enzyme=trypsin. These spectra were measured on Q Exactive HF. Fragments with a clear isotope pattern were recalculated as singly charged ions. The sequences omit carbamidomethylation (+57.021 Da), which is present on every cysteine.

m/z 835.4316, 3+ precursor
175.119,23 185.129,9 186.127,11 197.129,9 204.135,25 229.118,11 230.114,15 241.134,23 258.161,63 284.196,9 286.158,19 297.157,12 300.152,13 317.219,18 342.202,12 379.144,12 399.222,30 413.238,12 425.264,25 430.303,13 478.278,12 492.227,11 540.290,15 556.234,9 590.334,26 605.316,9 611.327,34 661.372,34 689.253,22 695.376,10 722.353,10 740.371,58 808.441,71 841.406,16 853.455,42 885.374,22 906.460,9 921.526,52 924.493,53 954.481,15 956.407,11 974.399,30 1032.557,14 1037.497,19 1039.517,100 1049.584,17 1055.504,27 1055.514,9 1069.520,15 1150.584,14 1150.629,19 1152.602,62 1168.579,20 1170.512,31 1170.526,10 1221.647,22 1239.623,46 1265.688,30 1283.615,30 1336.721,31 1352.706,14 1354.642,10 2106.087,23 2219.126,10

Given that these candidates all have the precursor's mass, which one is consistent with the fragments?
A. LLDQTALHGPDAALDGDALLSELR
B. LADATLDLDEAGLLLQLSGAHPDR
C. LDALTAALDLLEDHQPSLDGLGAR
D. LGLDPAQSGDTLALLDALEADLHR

Which one? D, LGLDPAQSGDTLALLDALEADLHR.

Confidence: probable, 90%
Peak annotations: y9 1039.517 | y10 1152.602 | y6 740.371 | y8 924.493 | b13 1239.623 | y7 853.455 | y5 611.327 | y12 1336.721 | y11 1265.688 | b4 399.222 | b11 1055.504 | y3 425.264 | y20 2106.087 | y1 175.119 | b12 1168.579 | b11-H2O 1037.497 | y4 540.290 | b12-H2O 1150.584 | b14 1352.706 | internal LLD 342.202 | internal PAQ 297.157 | internal ALLD 413.238 | internal LD 229.118 | b7 695.376 | y6-H2O 722.353 | internal LA 185.129 | b3 284.196 | internal PAQSGD 556.234